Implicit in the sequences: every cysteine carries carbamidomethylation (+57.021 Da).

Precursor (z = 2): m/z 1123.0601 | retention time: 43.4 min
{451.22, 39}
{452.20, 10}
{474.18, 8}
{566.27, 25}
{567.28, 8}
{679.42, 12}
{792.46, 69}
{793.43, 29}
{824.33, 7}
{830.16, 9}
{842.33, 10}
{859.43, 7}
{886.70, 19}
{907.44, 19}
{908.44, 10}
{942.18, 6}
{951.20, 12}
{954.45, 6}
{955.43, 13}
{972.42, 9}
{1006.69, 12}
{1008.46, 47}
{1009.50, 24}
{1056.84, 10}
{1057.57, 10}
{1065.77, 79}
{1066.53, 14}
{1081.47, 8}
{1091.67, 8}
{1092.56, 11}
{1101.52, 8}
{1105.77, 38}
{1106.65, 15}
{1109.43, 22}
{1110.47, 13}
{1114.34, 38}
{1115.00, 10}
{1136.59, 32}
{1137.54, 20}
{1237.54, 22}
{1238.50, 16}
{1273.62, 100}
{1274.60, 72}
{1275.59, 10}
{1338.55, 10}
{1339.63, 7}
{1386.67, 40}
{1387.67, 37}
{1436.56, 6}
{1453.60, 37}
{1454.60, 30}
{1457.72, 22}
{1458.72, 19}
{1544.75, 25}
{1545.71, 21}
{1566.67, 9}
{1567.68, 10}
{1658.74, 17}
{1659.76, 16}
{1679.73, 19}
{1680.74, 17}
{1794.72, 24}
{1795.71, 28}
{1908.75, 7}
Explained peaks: 1273.62 -> y10; 1065.77 -> y18++; 1274.60 -> y10 M+1; 792.46 -> y6; 1008.46 -> y8; 1386.67 -> y11; 451.22 -> y3; 1114.34 -> parent-H2O++; 1453.60 -> b13; 1387.67 -> y11 M+1; 1136.59 -> y9; 1454.60 -> b13 M+1; 793.43 -> y6 M+1; 1795.71 -> b16 M+1; 566.27 -> y4; 1544.75 -> y13; 1009.50 -> y8 M+1; 1794.72 -> b16; 1237.54 -> b11; 1109.43 -> b10; 1457.72 -> y12; 1545.71 -> y13 M+1; 1137.54 -> y9 M+1; 1679.73 -> b15; 886.70 -> y15++; 907.44 -> y7; 1458.72 -> y12 M+1; 1680.74 -> b15 M+1; 1658.74 -> y14; 1238.50 -> b11 M+1; 1659.76 -> y14 M+1; 955.43 -> b9-NH3; 1110.47 -> b10 M+1; 951.20 -> y16++; 679.42 -> y5; 1338.55 -> b12; 1567.68 -> b14 M+1; 452.20 -> y3 M+1; 1115.00 -> parent-NH3++; 908.44 -> y7 M+1; 842.33 -> b8-NH3; 1566.67 -> b14; 972.42 -> b9; 830.16 -> y14++; 567.28 -> y4 M+1; 1081.47 -> a10; 474.18 -> b4; 859.43 -> b8; 1339.63 -> b12 M+1; 942.18 -> y16-H2O++; 1436.56 -> b13-NH3; 954.45 -> b9-H2O
Peptide: DTQELNSALHQTDLIDIYR
ID confidence: 99%
Modified residues: none
Chemical formula: C96H153N27O35
Mass error: +1.5 ppm
Share of listed intensity explained: 89%
Observed mass: 2244.106 Da
Stretches of unproven order: T2-Q3, I17-R19

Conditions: Sample conditions: run type: standard; material: synthetic tryptic peptide pool. These are CID spectra acquired on Orbitrap Fusion ETD. Fragment tolerance: 0.5 m/z. Material: synthetic peptides.